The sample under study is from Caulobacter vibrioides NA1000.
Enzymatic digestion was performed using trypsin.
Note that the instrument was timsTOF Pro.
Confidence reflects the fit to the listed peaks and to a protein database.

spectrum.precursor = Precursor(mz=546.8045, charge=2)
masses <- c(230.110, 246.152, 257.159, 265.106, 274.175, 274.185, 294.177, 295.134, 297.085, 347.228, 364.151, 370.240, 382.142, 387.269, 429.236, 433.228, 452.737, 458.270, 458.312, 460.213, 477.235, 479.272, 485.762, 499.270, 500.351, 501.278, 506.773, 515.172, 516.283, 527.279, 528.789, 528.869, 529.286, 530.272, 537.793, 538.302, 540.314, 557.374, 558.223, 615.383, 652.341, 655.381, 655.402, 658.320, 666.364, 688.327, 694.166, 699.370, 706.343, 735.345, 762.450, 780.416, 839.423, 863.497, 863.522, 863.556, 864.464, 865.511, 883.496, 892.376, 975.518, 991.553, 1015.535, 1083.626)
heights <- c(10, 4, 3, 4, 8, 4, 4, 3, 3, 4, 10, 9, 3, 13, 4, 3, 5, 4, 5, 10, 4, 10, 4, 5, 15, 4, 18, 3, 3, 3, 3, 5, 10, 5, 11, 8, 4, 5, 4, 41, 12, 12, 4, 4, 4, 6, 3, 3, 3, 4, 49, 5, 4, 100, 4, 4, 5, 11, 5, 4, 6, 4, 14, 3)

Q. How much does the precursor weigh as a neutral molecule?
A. Taking the proton mass 1.00728 off the m/z and then multiplying by 2 gives 1091.594 Da.

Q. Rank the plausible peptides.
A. TQTFDLIVR (prob. 0.99)

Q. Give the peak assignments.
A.
230.110 b2
257.159 y2-NH3
274.185 y2
364.151 internal-TFD
370.240 y3-NH3
387.269 y3
460.213 b4-H2O
477.235 internal-TFDL
500.351 y4
537.793 precursor-H2O(2+)
538.302 precursor-NH3(2+)
615.383 y5
688.327 b6-H2O
706.343 b6
762.450 y6
863.497 y7
991.553 y8

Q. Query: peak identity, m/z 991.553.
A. For m/z 991.553, the assignment is y8: the last 8 residues (QTFDLIVR), charge 1+.

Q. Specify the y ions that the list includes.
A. y2, y3, y4, y5, y6, y7 and y8.

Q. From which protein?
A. Dihydroorotase (CCNA_00392, A0A0H3C5S1), residues 2 to 10.